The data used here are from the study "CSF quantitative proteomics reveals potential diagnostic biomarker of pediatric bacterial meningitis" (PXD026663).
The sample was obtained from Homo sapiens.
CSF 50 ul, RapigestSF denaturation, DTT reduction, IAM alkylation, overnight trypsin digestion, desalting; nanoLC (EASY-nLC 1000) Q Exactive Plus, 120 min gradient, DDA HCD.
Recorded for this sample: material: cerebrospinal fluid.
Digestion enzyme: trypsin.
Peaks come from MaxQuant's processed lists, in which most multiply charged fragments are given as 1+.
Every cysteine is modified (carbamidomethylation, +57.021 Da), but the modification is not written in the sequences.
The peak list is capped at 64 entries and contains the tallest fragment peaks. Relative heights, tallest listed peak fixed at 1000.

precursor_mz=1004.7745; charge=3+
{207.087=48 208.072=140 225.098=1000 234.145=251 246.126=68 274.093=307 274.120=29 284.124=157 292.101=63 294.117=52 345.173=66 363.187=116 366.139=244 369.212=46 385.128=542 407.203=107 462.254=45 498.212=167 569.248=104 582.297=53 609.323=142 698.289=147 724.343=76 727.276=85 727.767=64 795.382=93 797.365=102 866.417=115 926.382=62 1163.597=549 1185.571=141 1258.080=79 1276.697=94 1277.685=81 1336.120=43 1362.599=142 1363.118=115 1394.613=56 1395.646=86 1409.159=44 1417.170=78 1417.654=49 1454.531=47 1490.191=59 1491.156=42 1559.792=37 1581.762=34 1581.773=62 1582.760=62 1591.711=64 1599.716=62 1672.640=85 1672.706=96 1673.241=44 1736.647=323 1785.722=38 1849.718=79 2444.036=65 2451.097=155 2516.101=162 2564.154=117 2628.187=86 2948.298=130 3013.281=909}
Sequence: SHCIAEVENDEM(ox)PADLPSLAADFVESK with a sodium ion in place of a proton (+21.982 Da); the site is not settled
Estimated probability: 90%
Lower-ranked matches: -
Protein match: Albumin (ALB, P02768)
Protein positions: 311-337
Protein's organism: Homo sapiens
Annotation:
mz,ion
207.09,b2-H2O
225.10,b2
234.15,y2
246.13,int. CI-CO
274.12,int. CI
284.12,int. PAD
345.17,y3-H2O
363.19,y3
369.21,int. PSLA
385.13,b3
462.25,y4
498.21,b4
569.25,b5
582.30,y11 2+
609.32,y5
698.29,b6
724.34,y6
727.28,b12 2+
795.38,y7
797.37,b7
866.42,y8
1163.60,y11
1258.08,y23 2+
1394.61,y25 2+
1559.79,y15
1672.64,b15-CH4SO
1736.65,b15
1785.72,b16-CH4SO
1849.72,b16
2444.04,y22
2451.10,y23-CH4SO
2628.19,y24